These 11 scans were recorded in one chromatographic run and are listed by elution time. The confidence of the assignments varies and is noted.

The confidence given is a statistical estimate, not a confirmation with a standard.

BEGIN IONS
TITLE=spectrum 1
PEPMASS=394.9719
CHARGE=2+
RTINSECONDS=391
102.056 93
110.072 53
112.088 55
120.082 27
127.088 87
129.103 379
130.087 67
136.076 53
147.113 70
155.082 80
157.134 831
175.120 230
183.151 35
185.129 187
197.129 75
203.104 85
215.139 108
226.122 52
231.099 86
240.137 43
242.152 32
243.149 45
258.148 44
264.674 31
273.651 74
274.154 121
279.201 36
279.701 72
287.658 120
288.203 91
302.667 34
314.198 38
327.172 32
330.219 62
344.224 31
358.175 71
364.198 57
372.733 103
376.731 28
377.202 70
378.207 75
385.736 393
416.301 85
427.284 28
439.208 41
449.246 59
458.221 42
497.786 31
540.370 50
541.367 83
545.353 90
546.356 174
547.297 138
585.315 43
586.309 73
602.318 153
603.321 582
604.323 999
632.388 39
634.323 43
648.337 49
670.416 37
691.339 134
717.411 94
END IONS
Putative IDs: unidentified

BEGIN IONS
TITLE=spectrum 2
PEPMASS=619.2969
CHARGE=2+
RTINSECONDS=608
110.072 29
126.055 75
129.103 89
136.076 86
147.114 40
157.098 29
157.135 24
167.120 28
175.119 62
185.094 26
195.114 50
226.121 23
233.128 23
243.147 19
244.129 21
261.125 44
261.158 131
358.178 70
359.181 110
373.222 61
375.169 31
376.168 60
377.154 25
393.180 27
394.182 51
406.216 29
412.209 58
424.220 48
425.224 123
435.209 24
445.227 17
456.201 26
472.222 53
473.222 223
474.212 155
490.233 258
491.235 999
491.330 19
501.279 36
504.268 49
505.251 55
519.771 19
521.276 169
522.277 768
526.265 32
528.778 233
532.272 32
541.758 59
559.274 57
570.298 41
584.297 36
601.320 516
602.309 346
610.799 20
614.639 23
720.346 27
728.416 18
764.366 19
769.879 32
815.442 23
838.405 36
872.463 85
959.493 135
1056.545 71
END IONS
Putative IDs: no peptide assigned

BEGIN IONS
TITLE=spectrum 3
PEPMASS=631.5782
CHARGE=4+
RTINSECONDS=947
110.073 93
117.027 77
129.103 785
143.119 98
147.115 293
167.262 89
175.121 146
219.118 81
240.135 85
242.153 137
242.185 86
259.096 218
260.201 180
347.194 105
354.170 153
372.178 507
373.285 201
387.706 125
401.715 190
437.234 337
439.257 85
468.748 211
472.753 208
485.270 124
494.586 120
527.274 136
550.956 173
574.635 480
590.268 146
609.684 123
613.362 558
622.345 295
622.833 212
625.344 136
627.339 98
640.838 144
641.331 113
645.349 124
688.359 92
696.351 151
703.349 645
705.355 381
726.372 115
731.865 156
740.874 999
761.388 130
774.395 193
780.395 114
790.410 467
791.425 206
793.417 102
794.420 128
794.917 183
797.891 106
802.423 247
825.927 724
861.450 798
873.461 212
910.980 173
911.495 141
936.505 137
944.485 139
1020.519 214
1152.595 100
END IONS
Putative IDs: no peptide assigned

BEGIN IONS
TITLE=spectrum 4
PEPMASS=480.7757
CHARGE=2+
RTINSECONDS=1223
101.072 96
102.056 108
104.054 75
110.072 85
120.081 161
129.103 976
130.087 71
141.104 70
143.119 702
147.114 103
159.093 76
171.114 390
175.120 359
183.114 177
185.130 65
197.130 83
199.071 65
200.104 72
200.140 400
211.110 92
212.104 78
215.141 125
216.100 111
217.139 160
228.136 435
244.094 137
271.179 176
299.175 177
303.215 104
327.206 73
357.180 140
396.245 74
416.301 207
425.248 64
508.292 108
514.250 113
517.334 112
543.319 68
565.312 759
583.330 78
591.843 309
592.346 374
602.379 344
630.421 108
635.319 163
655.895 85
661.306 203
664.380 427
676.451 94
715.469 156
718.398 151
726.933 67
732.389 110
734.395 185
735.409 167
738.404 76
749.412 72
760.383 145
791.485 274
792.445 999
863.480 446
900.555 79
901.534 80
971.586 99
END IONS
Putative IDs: no reliable match

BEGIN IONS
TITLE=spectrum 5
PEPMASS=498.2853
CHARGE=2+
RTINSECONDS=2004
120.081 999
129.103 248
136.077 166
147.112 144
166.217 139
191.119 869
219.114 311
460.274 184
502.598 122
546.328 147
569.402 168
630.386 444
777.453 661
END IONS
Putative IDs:
- AFFGLLAEK	fairly high, 85%
Assigned peaks:
- Imm-F, 120.081
- a2+, 191.119
- y7+, 777.453
- y6+, 630.386
- b2+, 219.114
- y1-H2O+, 129.103
- y4+, 460.274
- y1+, 147.112

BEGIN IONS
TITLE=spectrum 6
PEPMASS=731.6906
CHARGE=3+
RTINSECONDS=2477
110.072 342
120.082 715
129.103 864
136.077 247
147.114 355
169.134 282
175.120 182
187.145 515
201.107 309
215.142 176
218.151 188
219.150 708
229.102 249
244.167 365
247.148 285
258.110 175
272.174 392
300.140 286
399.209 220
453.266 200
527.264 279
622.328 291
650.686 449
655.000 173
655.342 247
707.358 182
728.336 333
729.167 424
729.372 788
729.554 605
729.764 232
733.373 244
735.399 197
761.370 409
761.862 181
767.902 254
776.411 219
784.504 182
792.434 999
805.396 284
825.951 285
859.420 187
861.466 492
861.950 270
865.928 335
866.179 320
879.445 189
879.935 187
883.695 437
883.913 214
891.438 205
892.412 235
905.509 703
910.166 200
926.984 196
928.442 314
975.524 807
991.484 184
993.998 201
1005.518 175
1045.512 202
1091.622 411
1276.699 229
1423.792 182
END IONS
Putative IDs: no peptide assigned

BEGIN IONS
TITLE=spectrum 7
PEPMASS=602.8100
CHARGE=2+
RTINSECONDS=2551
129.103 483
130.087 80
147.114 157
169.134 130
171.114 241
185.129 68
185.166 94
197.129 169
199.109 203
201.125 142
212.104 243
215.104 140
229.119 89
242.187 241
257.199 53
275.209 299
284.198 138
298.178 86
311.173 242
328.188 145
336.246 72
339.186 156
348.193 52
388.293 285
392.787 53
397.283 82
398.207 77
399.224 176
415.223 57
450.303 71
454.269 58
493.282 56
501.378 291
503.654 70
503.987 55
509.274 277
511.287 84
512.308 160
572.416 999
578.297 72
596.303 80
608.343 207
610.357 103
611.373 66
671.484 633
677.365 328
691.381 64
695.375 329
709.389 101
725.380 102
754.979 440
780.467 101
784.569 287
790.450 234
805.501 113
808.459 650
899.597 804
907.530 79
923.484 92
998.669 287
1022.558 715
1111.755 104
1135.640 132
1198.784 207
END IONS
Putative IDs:
- GLLDSK[Acetyl]ADESK	low, 40%
Assigned peaks:
- y1-H2O+, 129.103
- b2+, 171.114
- b4+, 399.224
- y1+, 147.114
- b3+, 284.198
- b7-H2O+, 709.389
- y1-NH3+, 130.087
Likely also present: VPTPNVSLVDLVAILKK [z=3] - b2+ 197.129, y2+ 275.209, b3+ 298.178, y3+ 388.293, y4+ 501.378, b5+ 509.274, y5+ 572.416, b6+ 608.343, y6+ 671.484, b7+ 695.375, y7+ 784.569, b8+ 808.459, y8+ 899.597, b9+ 907.530, b10+ 1022.558, b11+ 1135.640, y11+ 1198.784

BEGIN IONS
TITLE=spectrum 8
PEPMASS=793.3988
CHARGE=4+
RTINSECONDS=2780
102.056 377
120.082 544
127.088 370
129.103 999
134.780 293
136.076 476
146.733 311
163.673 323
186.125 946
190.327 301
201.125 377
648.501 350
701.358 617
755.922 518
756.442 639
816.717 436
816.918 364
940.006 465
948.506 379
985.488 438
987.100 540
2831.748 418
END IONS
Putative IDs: unassigned

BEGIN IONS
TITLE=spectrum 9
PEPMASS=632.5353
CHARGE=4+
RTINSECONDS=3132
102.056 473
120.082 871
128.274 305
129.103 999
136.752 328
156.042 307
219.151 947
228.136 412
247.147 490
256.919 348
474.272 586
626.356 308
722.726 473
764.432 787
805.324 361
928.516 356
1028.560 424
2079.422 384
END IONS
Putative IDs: unidentified

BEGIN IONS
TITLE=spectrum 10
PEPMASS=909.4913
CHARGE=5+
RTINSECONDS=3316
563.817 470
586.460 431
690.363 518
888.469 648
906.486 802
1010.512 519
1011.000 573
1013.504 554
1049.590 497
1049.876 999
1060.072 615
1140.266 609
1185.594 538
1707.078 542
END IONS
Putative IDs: no peptide assigned

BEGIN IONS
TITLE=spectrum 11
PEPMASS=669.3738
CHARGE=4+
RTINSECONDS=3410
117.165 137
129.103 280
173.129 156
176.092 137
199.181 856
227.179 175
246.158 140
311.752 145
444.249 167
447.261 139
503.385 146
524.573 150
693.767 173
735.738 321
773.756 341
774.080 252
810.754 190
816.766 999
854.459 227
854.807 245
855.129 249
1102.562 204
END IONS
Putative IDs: none found

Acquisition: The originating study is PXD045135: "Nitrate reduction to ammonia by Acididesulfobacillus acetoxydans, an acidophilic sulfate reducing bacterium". The biological material was derived from Acididesulfobacillus acetoxydans. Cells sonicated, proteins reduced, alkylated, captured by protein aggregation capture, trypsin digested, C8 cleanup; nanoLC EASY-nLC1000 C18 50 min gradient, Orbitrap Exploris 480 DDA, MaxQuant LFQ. Sample conditions: strain: DSM 29876; material: cells; medium: anoxic basal medium with glycerol and yeast extract; time: mid-exponential phase; treatment: nitrate as electron acceptor (20 mM nitrate). enzyme=trypsin. Mass spectrometer Orbitrap Exploris 480, fragmentation HCD.